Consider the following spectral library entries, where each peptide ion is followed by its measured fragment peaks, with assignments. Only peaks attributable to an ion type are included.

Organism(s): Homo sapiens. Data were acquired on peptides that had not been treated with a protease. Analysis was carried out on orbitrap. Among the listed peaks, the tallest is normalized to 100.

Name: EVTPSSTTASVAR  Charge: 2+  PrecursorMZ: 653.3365
102.06	2	a(1)
155.08	3	internal TA-H2O
157.10	3	internal PS-CO
171.11	2	internal VA
173.09	6	internal TA
175.12	5	y(1)
185.09	5	internal PS
199.11	4	internal TP
201.12	15	a(2)
211.11	5	b(2)-H2O
229.12	12	b(2)
246.16	1	y(2)
258.14	3	internal ASV
312.16	8	b(3)-H2O
330.17	2	b(3)
432.25	3	y(4)
503.30	5	y(5)
604.34	8	y(6)
705.39	9	y(7)
792.42	17	y(8)
879.45	20	y(9)
976.51	100	y(10)
1059.54	5	y(11)-H2O
1077.56	23	y(11)
1305.67	21	precursor
Probability correct: 99%

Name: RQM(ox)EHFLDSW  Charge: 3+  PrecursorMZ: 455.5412
102.06	2	imm(E)
110.07	11	imm(H)
120.08	40	imm(F)
159.09	50	imm(W)
187.09	4	y(1)-H2O
205.10	21	y(1)
274.12	1	y(2)-H2O
292.13	4	y(2)
316.15	1	internal LDS
376.19	2	internal FLD
497.25	7	b(4)-CH4SO
533.25	2	a(4)
561.25	10	b(4)
634.31	31	b(5)-CH4SO
670.31	47	a(5)
698.31	100	b(5)
817.38	32	a(6)
845.37	50	b(6)
894.46	4	b(7)-CH4SO
930.46	6	a(7)
958.47	12	b(7)
1009.49	27	b(8)-CH4SO
1073.48	54	b(8)
1096.51	7	b(9)-CH4SO
1142.50	7	b(9)-H2O
1160.51	6	b(9)
Probability correct: 99%

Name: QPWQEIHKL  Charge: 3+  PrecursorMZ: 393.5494
84.05	31	imm(E-H2O)
84.08	25	imm(K-NH3)
86.10	100	imm(L/I)
101.07	5	a(1)
102.06	19	imm(E)
110.07	27	imm(H)
132.10	14	y(1)
159.09	43	imm(W)
199.13	4	y(3)^2
208.11	20	b(2)-H2O
209.09	22	b(2)-NH3
251.15	9	internal IH
255.68	8	y(4)^2
260.20	21	y(2)
266.16	17	internal HK
311.19	9	y(5)-H2O^2
315.14	3	internal WQ
320.20	2	y(5)^2
375.22	13	y(6)-H2O^2
375.71	18	y(6)-NH3^2
379.25	5	y(3)-H2O
380.19	6	internal EIH
384.23	2	y(6)^2
387.55	12	precursor-H2O^3
395.17	4	b(3)-NH3
397.26	30	y(3)
412.21	2	b(3)
477.27	3	y(7)^2
510.34	6	y(4)
522.25	15	b(4)-H2O
621.38	2	y(5)-H2O
639.38	10	y(5)
651.29	19	b(5)-H2O
750.42	8	y(6)-NH3
764.37	3	b(6)-H2O
767.44	2	y(6)
936.49	15	y(7)-NH3
1029.53	6	b(8)-H2O
1047.54	10	b(8)
Probability correct: 99%